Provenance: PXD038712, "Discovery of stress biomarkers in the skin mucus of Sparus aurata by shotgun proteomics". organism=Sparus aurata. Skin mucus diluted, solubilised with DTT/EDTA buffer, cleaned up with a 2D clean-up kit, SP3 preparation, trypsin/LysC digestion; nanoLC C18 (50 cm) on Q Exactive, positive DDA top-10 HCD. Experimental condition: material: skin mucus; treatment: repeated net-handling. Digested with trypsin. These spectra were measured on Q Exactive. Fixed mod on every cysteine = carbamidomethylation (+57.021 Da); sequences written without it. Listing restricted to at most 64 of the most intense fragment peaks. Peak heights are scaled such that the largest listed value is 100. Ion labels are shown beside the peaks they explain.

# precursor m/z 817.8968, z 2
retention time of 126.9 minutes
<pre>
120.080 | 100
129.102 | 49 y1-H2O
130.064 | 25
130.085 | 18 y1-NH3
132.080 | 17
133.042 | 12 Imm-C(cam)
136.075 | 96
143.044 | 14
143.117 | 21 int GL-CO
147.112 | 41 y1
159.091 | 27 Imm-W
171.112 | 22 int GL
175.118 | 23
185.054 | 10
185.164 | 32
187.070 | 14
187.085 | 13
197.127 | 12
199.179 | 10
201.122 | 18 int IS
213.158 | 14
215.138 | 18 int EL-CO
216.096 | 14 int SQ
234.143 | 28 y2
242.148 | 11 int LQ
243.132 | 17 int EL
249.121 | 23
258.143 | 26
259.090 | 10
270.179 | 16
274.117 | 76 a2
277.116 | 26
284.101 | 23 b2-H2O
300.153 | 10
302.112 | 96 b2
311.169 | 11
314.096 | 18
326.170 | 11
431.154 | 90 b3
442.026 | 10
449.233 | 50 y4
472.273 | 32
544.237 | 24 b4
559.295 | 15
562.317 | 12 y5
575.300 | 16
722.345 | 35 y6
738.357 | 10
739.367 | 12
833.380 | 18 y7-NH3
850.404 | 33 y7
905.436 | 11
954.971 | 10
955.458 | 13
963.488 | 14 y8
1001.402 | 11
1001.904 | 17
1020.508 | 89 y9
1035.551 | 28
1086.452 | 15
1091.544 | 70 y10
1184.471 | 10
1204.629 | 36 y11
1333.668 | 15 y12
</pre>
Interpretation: DWELAGLQCISQSK, probability 99%
Mods: only the fixed ones
Monoisotopic mass: 1633.7770 Da
Precursor error: +1.2 ppm
Cleavages seen: 11 of 13
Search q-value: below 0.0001
Protein's organism: Sparus aurata
Observed mass: 1633.779 Da
Residues whose order the peaks leave open: D1-W2, S11-Q12